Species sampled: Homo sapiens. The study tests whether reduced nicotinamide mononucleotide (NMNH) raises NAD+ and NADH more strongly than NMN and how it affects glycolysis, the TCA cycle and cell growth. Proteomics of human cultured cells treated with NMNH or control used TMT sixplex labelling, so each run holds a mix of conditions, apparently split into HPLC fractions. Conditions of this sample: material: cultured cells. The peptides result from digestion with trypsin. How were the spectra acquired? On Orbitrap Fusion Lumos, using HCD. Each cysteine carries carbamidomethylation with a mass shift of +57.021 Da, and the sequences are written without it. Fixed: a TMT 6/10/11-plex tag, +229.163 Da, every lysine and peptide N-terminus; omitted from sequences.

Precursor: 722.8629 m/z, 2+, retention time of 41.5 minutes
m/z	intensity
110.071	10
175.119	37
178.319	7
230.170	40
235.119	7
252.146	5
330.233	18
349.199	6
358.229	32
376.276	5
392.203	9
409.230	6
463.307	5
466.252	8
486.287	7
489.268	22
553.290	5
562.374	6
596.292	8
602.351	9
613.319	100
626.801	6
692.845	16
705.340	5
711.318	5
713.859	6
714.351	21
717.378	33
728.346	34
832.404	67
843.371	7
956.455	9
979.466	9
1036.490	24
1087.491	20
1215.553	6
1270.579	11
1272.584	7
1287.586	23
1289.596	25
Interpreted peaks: 613.319 is y5; 832.404 is b5; 230.170 is tag ion; 175.119 is y1; 728.346 is y6; 717.378 is b4; 358.229 is b1; 1036.490 is b7; 489.268 is b2; 714.351 is parent-NH3++; 1087.491 is y9; 330.233 is a1; 110.071 is imm. H; 956.455 is y8; 979.466 is b6; 392.203 is y3-NH3; 602.351 is b3; 596.292 is y5-NH3; 466.252 is y4; 235.119 is int. PH; 843.371 is y7; 713.859 is parent-H2O++; 409.230 is y3; 626.801 is b9-H2O++; 711.318 is y6-NH3
First choice: QMLDDFGPHR
Match probability: 99%
Mods: only the fixed ones | Calculated monoisotopic mass: 1443.7132 Da | Precursor error: -1.3 ppm | Matched intensity: 80% | Bond coverage: 8 of 9 | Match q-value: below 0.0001 | From protein: Uroporphyrinogen decarboxylase (UROD, P06132) | Taxon: Homo sapiens | Stretches of unproven order: P8-H9